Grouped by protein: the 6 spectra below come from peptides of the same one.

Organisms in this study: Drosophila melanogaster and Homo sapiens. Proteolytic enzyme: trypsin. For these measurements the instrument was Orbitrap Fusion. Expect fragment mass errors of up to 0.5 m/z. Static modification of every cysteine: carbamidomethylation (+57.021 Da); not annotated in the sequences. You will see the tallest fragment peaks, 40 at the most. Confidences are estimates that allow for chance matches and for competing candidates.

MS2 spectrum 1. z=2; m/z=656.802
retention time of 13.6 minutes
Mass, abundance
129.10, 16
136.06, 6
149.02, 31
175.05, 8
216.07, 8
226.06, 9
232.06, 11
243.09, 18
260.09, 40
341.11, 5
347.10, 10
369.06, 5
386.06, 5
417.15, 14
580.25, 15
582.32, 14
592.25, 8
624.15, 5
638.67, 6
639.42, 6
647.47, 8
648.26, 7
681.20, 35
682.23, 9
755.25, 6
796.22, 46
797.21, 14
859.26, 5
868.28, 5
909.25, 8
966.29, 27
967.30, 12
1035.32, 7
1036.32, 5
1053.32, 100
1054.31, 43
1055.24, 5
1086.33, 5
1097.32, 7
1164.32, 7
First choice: MQSGIDTYGQGR 0.99
Fragment annotation: y1 175.05 | y4 417.15 | y5 580.25 | y6 681.20 | y6^2 341.11 | y7 796.22 | y8 909.25 | y9 966.29 | y10 1053.32 | b2 260.09 | b3 347.10 | y10-H2O 1035.32 | y11-NH3 1164.32 | y11-H2O^2 582.32 | b2-NH3 243.09 | b4-H2O 386.06 | a8 868.28 | y2 or a2 232.06 | precursor-H2O^2 647.47 | Imm-Y 136.06 | y6 M+1 682.23 | y7 M+1 797.21 | y9 M+1 967.30 | y10 M+1 1054.31

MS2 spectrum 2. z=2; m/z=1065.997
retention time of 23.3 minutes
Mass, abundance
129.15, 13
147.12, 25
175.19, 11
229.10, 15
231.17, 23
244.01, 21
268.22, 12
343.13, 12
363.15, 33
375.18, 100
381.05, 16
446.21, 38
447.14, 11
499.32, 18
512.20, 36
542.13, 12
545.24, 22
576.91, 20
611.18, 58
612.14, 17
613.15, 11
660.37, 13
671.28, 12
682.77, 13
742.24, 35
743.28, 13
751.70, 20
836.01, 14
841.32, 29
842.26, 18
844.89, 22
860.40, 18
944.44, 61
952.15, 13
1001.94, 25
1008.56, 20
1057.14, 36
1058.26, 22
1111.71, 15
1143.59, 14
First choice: DKHMVMVDEADLSDVAPMK 0.99
Fragment annotation: y1 147.12 | y3 375.18 | y4 446.21 | y5 545.24 | y6 660.37 | y8 860.40 | y17^2 944.44 | y18^2 1008.56 | b2 244.01 | b3 381.05 | b4 512.20 | b5 611.18 | b6 742.24 | b7 841.32 | b3-H2O 363.15 | precursor-H2O^2 1057.14 | y4 M+1 447.14 | b5 M+1 612.14 | b6 M+1 743.28 | b7 M+1 842.26

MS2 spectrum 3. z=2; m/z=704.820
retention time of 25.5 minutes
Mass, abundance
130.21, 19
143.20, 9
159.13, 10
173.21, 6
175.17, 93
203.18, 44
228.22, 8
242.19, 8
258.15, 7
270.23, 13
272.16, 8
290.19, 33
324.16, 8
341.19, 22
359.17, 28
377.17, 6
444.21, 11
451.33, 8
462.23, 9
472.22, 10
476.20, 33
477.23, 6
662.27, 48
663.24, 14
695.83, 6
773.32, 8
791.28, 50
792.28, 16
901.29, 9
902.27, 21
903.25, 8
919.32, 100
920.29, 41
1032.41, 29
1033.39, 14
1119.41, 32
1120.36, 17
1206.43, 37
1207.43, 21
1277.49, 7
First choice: MASSIQEWWDR 0.99
Fragment annotation: y1 175.17 | y3 476.20 | y4 662.27 | y5 791.28 | y6 919.32 | y7 1032.41 | y9 1206.43 | y10 1277.49 | b2 203.18 | b4 377.17 | y5-H2O 773.32 | y6-H2O 901.29 | y6-NH3 902.27 | y6-H2O^2 451.33 | b4-H2O 359.17 | b5-H2O 472.22 | a5 462.23 | y2 or b3 290.19 | y8 or b9 1119.41 | precursor-H2O^2 695.83 | Imm-W 159.13 | y3 M+1 477.23 | y4 M+1 663.24 | y5 M+1 792.28 | y6-NH3 M+1 903.25 | y6 M+1 920.29 | y7 M+1 1033.39 | y9 M+1 1207.43

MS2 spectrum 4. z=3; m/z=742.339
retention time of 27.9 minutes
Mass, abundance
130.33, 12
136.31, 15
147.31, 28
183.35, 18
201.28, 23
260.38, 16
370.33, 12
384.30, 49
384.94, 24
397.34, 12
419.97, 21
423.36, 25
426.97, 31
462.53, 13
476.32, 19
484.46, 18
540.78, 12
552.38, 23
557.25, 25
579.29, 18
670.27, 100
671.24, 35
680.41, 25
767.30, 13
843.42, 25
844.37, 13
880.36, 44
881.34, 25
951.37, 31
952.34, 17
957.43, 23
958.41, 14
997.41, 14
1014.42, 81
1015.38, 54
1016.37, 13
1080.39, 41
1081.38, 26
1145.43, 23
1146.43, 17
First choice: DSGHCLPIAEMGNYQEYLK 0.99
Fragment annotation: y1 147.31 | y2 260.38 | y3 423.36 | y4 552.38 | y5 680.41 | y6 843.42 | y7 957.43 | y8 1014.42 | y9 1145.43 | b4 397.34 | b5 557.25 | b6 670.27 | b7 767.30 | b7^2 384.30 | b8 880.36 | b9 951.37 | b9^2 476.32 | b10 1080.39 | b10^2 540.78 | y8-NH3 997.41 | Imm-Y 136.31 | b6 M+1 671.24 | y6 M+1 844.37 | b8 M+1 881.34 | b9 M+1 952.34 | y7 M+1 958.41 | y8 M+1 1015.38 | b10 M+1 1081.38 | y9 M+1 1146.43

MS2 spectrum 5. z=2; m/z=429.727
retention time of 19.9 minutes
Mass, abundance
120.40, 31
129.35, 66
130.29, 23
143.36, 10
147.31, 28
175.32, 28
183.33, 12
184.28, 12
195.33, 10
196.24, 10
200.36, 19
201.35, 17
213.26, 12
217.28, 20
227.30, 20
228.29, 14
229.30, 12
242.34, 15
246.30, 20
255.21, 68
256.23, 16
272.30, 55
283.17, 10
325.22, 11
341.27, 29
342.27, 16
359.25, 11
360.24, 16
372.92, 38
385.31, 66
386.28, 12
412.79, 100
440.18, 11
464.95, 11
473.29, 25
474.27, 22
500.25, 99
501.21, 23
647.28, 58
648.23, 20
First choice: NPFDIPR 0.99
Fragment annotation: y1 175.32 | y2 272.30 | y3 385.31 | y4 500.25 | y5 647.28 | y6^2 372.92 | b3 359.25 | b3-H2O 341.27 | a2 184.28 | Imm-F 120.40 | y3 M+1 386.28 | y4 M+1 501.21 | y5 M+1 648.23

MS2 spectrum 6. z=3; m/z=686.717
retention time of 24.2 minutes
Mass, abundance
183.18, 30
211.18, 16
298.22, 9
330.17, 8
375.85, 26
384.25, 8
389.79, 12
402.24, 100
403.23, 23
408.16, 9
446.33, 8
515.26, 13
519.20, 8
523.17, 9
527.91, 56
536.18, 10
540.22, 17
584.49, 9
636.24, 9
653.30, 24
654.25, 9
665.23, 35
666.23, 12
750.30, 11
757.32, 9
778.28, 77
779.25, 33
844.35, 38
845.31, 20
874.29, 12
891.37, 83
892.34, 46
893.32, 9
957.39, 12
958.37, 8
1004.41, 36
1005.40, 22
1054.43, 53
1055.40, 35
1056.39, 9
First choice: NGVHQEIILPLSNQIPGTK 0.99
Fragment annotation: y4 402.24 | y5 515.26 | y7 757.32 | y8 844.35 | y9 957.39 | y10 1054.43 | y10^2 527.91 | y11^2 584.49 | b4 408.16 | b5 536.18 | b6 665.23 | b7 778.28 | b7^2 389.79 | b8 891.37 | b8^2 446.33 | b9 1004.41 | b8-NH3 874.29 | a7 750.30 | y4 M+1 403.23 | b6 M+1 666.23 | b7 M+1 779.25 | y8 M+1 845.31 | b8 M+1 892.34 | y9 M+1 958.37 | b9 M+1 1005.40 | y10 M+1 1055.40

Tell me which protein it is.
Integrator complex subunit 6 (IntS6, Q9W485, Drosophila melanogaster).

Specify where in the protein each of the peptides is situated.
MQSGIDTYGQGR (107-118), NGVHQEIILPLSNQIPGTK (141-159), NPFDIPR (566-572), DSGHCLPIAEMGNYQEYLK (596-614), DKHMVMVDEADLSDVAPMK (640-658), MASSIQEWWDR (1251-1261).

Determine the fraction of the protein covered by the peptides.
Coverage = 87/1284 residues = 7%.